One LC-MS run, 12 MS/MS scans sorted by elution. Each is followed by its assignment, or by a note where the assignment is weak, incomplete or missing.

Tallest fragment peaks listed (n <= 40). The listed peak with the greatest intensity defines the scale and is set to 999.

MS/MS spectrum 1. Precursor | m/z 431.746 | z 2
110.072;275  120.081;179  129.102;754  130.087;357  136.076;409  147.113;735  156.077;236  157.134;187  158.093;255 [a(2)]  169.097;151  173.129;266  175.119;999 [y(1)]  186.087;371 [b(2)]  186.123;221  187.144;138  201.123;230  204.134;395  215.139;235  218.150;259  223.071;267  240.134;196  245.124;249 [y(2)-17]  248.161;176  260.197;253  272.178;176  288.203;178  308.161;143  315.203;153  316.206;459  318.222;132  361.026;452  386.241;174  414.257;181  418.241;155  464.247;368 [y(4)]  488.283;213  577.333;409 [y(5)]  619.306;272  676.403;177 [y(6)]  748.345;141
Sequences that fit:
  ANVLTTSR as its M+1 isotope 98%

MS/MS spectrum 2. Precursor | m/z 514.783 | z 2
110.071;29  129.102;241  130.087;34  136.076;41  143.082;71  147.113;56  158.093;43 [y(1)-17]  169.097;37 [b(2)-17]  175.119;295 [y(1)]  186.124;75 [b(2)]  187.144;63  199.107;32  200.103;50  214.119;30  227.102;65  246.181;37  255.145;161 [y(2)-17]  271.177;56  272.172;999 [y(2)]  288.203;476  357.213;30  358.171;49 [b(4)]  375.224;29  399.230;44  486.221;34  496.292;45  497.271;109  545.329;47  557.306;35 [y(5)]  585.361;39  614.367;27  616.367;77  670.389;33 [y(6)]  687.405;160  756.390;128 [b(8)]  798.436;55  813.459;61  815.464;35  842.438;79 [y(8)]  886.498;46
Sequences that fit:
  GKGDLGLDPR as its M+1 isotope 99%

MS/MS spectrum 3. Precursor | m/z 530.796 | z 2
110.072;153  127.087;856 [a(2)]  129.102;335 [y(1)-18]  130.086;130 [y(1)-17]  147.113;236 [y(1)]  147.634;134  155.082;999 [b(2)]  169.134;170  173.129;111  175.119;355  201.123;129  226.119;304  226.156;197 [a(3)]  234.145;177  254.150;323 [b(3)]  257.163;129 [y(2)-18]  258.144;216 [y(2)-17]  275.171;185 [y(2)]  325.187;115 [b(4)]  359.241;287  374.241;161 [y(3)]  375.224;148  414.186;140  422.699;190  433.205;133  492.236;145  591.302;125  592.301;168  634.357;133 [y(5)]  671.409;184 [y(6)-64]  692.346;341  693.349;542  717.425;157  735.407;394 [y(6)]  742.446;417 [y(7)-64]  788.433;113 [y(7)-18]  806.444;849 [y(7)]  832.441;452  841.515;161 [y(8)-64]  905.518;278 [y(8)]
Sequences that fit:
  GPVATM(+15.99)LVQK as its M+1 isotope 90%

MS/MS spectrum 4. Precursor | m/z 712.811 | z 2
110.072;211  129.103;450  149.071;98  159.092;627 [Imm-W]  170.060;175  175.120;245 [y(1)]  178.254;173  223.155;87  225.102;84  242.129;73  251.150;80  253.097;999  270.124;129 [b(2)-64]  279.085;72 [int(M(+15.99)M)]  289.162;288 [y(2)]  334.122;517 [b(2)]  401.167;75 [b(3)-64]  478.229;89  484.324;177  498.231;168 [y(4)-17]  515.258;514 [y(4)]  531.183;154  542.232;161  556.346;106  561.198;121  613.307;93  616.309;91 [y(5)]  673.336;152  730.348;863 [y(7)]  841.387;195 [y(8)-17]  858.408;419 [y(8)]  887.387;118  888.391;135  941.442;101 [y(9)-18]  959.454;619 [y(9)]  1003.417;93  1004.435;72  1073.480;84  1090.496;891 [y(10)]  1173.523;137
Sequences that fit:
  WM(+15.99)MTQGGTPENR as its M+1 isotope 99%

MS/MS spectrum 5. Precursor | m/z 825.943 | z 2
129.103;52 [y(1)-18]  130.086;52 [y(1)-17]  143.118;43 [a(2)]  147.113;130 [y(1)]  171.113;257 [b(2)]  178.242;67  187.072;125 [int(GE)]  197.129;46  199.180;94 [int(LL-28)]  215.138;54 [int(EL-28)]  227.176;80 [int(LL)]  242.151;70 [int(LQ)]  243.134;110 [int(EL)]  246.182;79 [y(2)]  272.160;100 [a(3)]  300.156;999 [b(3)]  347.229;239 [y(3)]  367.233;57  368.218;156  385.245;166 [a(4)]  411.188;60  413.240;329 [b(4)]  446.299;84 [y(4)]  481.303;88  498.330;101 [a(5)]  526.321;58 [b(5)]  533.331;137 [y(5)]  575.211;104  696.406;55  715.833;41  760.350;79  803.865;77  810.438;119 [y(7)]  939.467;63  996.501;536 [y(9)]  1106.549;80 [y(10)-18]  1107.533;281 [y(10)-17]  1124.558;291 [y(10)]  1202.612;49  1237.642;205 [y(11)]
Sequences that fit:
  LGELLQGENYSVTVK as its M+1 isotope 99%

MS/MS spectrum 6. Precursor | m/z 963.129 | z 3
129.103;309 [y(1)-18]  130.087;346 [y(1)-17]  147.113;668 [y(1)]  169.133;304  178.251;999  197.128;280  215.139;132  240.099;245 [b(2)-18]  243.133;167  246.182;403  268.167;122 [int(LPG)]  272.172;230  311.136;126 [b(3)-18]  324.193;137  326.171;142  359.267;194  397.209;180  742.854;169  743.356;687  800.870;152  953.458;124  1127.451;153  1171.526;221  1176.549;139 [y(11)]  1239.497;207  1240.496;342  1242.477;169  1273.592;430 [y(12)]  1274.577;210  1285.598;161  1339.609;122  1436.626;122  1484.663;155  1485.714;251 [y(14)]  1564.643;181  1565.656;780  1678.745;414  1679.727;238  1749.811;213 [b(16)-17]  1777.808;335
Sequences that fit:
  EQAC(+57.02)VDYGLHQVVLPGQEEDTGELAK as its M+2 isotope 60%

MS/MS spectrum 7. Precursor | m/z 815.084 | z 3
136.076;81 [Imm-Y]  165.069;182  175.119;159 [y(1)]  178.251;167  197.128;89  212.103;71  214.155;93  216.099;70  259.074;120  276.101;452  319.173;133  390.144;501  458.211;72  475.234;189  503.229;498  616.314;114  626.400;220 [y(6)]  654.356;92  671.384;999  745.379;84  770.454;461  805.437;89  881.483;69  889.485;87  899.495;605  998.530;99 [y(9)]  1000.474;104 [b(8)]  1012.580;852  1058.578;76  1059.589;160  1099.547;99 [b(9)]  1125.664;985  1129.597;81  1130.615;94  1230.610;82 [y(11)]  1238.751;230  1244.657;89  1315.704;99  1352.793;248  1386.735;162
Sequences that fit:
  IEIYHTDQVITMDEQPALGLR as its M+1 isotope 80%

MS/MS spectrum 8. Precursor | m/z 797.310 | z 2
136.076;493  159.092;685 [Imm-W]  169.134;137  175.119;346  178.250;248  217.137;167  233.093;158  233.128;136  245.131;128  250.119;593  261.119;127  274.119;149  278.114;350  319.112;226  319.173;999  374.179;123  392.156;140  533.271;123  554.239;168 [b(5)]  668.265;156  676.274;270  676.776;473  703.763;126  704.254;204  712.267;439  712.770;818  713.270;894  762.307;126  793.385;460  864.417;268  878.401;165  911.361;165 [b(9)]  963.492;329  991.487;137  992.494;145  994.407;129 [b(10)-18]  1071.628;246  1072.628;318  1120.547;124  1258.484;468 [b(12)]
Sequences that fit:
  MGEVHDGNATMDWM 60%

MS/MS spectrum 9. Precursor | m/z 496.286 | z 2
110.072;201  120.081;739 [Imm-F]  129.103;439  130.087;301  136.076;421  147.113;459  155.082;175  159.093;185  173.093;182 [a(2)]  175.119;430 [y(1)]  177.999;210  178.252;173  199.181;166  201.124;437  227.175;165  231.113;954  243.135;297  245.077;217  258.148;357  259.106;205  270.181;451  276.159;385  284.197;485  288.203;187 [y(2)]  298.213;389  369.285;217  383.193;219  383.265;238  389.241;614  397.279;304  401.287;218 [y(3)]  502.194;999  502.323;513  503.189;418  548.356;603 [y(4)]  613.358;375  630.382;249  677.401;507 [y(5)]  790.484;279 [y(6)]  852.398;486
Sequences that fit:
  EALEFLLR as its M+1 isotope 99%

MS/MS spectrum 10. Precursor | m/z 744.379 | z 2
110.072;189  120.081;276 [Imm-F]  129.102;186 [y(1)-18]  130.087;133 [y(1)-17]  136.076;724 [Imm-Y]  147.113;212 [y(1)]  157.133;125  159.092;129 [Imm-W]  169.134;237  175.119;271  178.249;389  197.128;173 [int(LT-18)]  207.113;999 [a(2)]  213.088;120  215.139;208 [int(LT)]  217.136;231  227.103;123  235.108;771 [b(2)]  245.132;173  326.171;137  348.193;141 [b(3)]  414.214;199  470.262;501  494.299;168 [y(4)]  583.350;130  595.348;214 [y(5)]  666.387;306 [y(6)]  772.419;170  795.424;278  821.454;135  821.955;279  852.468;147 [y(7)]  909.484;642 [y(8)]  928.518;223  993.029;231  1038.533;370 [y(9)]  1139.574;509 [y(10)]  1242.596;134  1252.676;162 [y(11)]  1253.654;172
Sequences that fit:
  AYLTEGWATSFLK as its M+1 isotope 90%

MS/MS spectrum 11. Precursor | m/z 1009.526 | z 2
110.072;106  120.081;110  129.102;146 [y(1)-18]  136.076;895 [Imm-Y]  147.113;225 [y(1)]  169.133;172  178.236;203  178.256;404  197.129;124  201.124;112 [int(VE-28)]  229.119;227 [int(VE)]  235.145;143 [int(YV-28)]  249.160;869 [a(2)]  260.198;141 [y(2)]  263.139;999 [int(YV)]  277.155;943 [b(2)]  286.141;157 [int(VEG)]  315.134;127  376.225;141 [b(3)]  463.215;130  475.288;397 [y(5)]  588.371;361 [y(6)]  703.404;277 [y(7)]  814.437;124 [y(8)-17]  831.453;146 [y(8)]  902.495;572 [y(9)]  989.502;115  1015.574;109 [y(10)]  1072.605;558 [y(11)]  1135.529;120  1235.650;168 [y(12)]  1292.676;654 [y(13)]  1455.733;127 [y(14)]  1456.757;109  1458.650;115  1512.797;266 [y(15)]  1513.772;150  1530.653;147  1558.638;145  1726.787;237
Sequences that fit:
  LYVEGYGYGIAQDIGSAIK as its M+1 isotope 99%

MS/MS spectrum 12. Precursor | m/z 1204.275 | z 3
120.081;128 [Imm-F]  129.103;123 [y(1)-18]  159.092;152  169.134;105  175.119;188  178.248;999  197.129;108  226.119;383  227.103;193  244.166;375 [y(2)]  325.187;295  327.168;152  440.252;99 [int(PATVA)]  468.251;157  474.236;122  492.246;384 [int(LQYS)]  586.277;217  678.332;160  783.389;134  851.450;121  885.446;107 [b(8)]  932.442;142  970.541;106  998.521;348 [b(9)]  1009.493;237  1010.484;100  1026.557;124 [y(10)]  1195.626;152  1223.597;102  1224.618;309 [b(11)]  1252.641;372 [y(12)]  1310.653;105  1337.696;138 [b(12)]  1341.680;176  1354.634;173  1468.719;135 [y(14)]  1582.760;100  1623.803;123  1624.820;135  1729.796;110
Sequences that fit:
  FPPVTVDELPELQYSVDVLSEPEPATVADLDPK as its M+1 isotope 85%

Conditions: In terms of species, the sample is from Moorella thermoacetica ATCC 39073. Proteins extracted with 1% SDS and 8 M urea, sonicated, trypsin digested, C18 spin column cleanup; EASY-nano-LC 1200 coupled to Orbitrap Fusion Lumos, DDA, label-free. The sample: strain: ATCC 39073. Digestion enzyme: trypsin. Which instrument and fragmentation? Orbitrap Fusion Lumos and HCD.